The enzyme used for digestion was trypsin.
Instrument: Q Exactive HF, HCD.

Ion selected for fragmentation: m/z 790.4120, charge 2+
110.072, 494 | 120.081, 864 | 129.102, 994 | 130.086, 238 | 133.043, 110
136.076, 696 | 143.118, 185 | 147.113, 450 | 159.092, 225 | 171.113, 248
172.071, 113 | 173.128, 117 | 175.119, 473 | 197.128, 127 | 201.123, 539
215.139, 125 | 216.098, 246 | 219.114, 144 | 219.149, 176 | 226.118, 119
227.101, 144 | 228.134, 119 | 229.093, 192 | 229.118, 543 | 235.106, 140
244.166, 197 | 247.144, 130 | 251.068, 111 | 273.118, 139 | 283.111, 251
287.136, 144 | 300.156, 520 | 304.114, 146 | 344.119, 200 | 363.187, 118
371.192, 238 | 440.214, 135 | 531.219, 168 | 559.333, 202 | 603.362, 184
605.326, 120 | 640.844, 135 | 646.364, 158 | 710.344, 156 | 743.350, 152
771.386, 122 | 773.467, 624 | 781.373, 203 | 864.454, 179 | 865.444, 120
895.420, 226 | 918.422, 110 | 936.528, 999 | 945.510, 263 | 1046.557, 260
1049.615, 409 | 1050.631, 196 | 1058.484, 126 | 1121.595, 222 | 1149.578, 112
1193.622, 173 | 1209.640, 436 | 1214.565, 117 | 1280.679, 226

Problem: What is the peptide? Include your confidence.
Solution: DLAAC[Carbamidomethyl]IYGLSNVKR, 0.90

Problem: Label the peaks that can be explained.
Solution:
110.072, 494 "?" | 120.081, 864 "?" | 129.102, 994 "?" | 130.086, 238 "?" | 133.043, 110 "imm. C(cam)"
136.076, 696 "imm. Y" | 143.118, 185 "?" | 147.113, 450 "?" | 159.092, 225 "?" | 171.113, 248 "?"
172.071, 113 "?" | 173.128, 117 "?" | 175.119, 473 "y1" | 197.128, 127 "?" | 201.123, 539 "a2"
215.139, 125 "?" | 216.098, 246 "?" | 219.114, 144 "?" | 219.149, 176 "?" | 226.118, 119 "?"
227.101, 144 "?" | 228.134, 119 "?" | 229.093, 192 "?" | 229.118, 543 "b2" | 235.106, 140 "?"
244.166, 197 "?" | 247.144, 130 "?" | 251.068, 111 "?" | 273.118, 139 "?" | 283.111, 251 "?"
287.136, 144 "?" | 300.156, 520 "b3" | 304.114, 146 "?" | 344.119, 200 "?" | 363.187, 118 "?"
371.192, 238 "b4" | 440.214, 135 "?" | 531.219, 168 "b5" | 559.333, 202 "?" | 603.362, 184 "y5"
605.326, 120 "y10 2+" | 640.844, 135 "y11 2+" | 646.364, 158 "?" | 710.344, 156 "?" | 743.350, 152 "?"
771.386, 122 "?" | 773.467, 624 "y7" | 781.373, 203 "?" | 864.454, 179 "?" | 865.444, 120 "?"
895.420, 226 "?" | 918.422, 110 "?" | 936.528, 999 "y8" | 945.510, 263 "?" | 1046.557, 260 "?"
1049.615, 409 "y9" | 1050.631, 196 "?" | 1058.484, 126 "?" | 1121.595, 222 "?" | 1149.578, 112 "?"
1193.622, 173 "?" | 1209.640, 436 "y10" | 1214.565, 117 "?" | 1280.679, 226 "y11"